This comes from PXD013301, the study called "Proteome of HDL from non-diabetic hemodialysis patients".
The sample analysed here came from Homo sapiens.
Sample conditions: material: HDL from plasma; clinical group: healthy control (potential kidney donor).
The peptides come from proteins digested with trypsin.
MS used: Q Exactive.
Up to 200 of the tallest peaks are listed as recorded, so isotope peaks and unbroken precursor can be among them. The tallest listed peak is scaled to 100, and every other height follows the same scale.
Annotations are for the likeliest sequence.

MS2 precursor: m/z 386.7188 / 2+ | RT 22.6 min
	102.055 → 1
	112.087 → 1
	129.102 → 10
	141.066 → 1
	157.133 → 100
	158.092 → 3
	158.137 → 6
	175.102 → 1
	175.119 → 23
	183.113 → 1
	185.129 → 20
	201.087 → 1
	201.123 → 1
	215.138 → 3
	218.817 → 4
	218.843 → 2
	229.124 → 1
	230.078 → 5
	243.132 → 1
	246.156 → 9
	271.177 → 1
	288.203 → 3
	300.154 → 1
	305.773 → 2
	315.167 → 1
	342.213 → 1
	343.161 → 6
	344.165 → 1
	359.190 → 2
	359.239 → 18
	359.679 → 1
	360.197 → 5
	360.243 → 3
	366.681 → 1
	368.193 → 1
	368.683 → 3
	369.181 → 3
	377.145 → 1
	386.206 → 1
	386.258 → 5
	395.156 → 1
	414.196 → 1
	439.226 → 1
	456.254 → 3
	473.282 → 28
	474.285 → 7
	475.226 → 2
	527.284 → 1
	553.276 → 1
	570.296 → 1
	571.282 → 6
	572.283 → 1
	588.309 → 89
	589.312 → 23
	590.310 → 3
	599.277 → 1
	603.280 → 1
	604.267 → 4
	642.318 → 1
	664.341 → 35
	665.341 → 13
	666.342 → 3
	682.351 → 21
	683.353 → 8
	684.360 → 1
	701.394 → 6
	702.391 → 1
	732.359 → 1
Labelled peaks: 175.119 (y1) | 246.156 (y2) | 359.239 (y3) | 473.282 (y4) | 588.309 (y5) | 701.394 (y6) | 185.129 (b2) | 300.154 (b3) | 414.196 (b4) | 527.284 (b5) | 158.092 (y1-17) | 342.213 (y3-17) | 456.254 (y4-17) | 570.296 (y5-18) | 571.282 (y5-17) | 157.133 (a2) | 386.206 (a4) | 230.078 (DN internal) | 343.161 (LDN internal) | 112.087 (imm R-17) | 158.137 (a2 iso1) | 344.165 (LDN internal iso1) | 360.243 (y3 iso1) | 474.285 (y4 iso1) | 572.283 (y5-17 iso1) | 589.312 (y5 iso1) | 702.391 (y6 iso1)
Call: ALDNLAR
Probability: 0.99
Could also be: none found
Modifications: none
Calculated monoisotopic mass: 771.4239 Da
Share of listed intensity explained: 70%
Cleavages seen: 6 of 6
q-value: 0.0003
Species: Homo sapiens
Observed mass: 771.423 Da